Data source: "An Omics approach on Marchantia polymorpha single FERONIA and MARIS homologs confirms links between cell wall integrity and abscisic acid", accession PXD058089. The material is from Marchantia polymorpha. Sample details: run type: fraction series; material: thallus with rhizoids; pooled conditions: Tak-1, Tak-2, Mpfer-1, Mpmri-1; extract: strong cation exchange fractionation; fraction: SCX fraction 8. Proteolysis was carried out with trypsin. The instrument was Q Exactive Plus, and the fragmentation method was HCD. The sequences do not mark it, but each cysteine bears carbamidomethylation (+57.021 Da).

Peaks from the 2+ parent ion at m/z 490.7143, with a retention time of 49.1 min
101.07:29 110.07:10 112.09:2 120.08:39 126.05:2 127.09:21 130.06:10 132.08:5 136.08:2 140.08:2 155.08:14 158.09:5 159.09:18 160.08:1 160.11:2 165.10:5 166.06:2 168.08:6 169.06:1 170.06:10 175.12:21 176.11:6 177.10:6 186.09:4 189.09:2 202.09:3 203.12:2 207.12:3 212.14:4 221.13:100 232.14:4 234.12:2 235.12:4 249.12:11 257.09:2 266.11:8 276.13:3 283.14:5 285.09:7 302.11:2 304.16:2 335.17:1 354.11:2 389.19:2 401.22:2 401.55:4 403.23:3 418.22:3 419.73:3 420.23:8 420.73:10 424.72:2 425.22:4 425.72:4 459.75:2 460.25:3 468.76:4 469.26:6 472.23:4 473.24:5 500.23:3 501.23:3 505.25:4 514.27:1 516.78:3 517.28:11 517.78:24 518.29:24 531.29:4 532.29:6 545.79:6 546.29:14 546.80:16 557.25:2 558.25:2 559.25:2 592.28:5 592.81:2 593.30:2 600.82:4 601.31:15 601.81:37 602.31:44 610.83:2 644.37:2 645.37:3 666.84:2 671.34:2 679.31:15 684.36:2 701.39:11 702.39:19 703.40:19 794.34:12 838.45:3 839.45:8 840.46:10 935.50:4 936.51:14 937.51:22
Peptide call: WDSSSWGR (highly likely)
Formula: C43H57N13O14
Error: -0.8 ppm
Cleavages seen: 7 of 7
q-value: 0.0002
Source protein: Large ribosomal subunit protein eL14 domain-containing protein (AXG93_1333s1040, A0A176WRL1)
Taxon: Marchantia polymorpha
Neutral mass: 979.414 Da
Stretches of unproven order: none
Peak labels: 175.12 y1; 232.14 y2; 418.22 y3; 505.25 y4; 592.28 y5; 679.31 y6; 794.34 y7; 302.11 b2; 158.09 y1-NH3; 112.09 immonium R-NH3; 159.09 immonium W
Probable co-eluting peptide: TFQGPPHGIQVER, charge 3, m/z 489.26; its peaks: 249.12 b2; 403.23 y3; 531.29 y4; 644.37 y5; 701.39 y6; 838.45 y7; 935.50 y8